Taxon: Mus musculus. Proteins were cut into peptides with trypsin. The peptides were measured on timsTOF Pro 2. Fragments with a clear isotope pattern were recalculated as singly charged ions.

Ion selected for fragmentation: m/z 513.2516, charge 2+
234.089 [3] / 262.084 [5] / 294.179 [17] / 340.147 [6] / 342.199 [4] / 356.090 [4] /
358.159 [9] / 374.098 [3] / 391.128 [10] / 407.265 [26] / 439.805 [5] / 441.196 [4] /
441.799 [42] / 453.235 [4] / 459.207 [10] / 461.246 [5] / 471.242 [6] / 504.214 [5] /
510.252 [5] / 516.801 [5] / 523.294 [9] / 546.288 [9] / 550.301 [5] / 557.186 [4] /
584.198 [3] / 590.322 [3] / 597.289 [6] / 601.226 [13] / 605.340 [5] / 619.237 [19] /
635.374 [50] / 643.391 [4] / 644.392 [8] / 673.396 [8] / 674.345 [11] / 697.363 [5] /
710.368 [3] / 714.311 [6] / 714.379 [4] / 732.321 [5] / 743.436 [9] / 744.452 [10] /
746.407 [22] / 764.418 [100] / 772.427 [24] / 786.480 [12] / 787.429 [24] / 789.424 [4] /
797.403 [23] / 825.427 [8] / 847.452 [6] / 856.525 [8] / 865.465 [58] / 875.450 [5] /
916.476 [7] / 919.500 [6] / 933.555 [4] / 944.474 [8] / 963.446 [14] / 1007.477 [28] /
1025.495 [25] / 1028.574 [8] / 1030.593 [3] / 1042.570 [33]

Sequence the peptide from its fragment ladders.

The precursor ion (m/z 513.2516, charge 2+) has a neutral mass of 1024.489 Da.

y series, read from the C-terminus, beginning at water plus a proton (19.018):
y2 294.179: +275.161 = a gap that may be F + K (this step gives no order)
y3 407.265: +113.086 = L/I
y5 635.374: +228.109 = a gap that may be D + L/I, or E + V, or M + P (this step gives no order)
y6 764.418: +129.044 = E
y7 865.465: +101.047 = T
Beyond the last y ion, up to the whole peptide (MH+): 160.03 = C(+57.02)

Beginning at a proton (1.007), read the b ions from the N-terminus:
b2 262.084: +261.077 = a gap that may be C(+57.02) + T, or M(+15.99) + N (this step gives no order)
b3 391.128: +129.044 = E
b4 504.214: +113.086 = L/I
b5 619.237: +115.023 = D
b6 732.321: +113.084 = L/I
From the final b ion to the whole peptide (MH+ minus water): 275.16 = a gap that may be F + K (this step gives no order)

Combined: C[+57.0215]TELDL{275.161}. These steps give only the mass of each gap. Each L may be isoleucine.

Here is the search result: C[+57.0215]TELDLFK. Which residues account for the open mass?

FK weighs 275.163, for the gap of 275.161.
Calculated mass 1024.490 Da; observed 1024.489 Da.

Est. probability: 99%
Fragment assignments:
  764.418 y6
  865.465 y7
  635.374 y5
  407.265 y3
  1025.495 p
  746.407 y6-H2O
  619.237 b5
  294.179 y2
  601.226 b5-H2O
  391.128 b3
  459.207 TELD internal
  358.159 ELD internal
  340.147 ELD-H2O internal
  847.452 y7-H2O
  714.311 b6-H2O
  471.242 ELDL internal
  504.214 b4
  262.084 b2
  732.321 b6
  342.199 LDL internal
  234.089 a2